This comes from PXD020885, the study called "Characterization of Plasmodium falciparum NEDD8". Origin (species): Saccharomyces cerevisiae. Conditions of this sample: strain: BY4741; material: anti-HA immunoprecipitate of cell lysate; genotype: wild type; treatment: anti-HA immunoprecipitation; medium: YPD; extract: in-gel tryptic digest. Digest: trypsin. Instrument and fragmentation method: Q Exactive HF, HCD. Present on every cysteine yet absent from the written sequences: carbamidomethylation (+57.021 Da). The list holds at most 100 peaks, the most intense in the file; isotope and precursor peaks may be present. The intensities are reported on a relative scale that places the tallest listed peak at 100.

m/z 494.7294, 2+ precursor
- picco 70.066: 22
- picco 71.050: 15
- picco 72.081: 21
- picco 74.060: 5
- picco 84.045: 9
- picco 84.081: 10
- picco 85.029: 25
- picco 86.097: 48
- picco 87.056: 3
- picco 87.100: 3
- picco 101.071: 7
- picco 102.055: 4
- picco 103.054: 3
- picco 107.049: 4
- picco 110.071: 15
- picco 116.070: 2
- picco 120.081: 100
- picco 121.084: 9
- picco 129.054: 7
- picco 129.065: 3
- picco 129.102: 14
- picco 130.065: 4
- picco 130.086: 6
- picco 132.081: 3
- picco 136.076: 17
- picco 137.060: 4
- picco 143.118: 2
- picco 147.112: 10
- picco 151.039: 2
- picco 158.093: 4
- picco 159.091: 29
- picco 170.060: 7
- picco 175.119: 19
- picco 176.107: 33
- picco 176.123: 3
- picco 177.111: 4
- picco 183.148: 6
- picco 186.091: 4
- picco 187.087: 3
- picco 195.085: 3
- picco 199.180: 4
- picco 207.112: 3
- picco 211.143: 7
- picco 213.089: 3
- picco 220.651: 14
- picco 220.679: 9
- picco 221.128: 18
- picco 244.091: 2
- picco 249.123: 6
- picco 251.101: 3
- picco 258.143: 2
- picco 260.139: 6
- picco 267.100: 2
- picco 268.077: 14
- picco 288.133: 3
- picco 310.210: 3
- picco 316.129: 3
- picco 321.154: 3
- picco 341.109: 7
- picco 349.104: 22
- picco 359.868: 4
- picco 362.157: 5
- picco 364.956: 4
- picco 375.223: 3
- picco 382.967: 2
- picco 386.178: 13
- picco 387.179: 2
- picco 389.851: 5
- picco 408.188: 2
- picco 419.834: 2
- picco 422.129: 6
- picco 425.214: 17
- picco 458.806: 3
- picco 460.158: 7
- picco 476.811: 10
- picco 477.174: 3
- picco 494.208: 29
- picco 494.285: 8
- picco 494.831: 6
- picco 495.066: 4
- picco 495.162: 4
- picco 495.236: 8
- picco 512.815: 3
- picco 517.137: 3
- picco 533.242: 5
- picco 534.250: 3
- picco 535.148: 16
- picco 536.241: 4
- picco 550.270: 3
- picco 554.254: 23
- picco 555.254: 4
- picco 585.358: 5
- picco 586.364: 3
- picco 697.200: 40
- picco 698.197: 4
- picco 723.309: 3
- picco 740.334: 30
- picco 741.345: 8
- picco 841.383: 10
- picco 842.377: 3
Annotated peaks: 74.060 is imm T, 84.045 is imm E-H2O, 102.055 is imm E, 120.081 is imm F, 121.084 is imm F M+1, 136.076 is imm Y, 158.093 is y1-NH3, 159.091 is imm W, 175.119 is y1, 176.123 is y1 M+1, 221.128 is a2, 249.123 is b2, 321.154 is y2-NH3, 362.157 is y5-NH3++, 408.188 is y3-NH3, 425.214 is y3, 536.241 is y4-H2O, 554.254 is y4, 555.254 is y4 M+1, 723.309 is y5-NH3, 740.334 is y5, 841.383 is y6
Peptide call: FTWESYR
Reliability: near certain
Modifications: none; Molecular formula: C47H61N11O13; Precursor mass error: -0.8 ppm; Explained intensity: 34%; Bonds covered: 5 of 6; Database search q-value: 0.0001; From protein: Eukaryotic translation initiation factor 3 subunit A (RPG1, P38249); Location: 157-163; Species: Saccharomyces cerevisiae; Stretches of unproven order: S5-Y6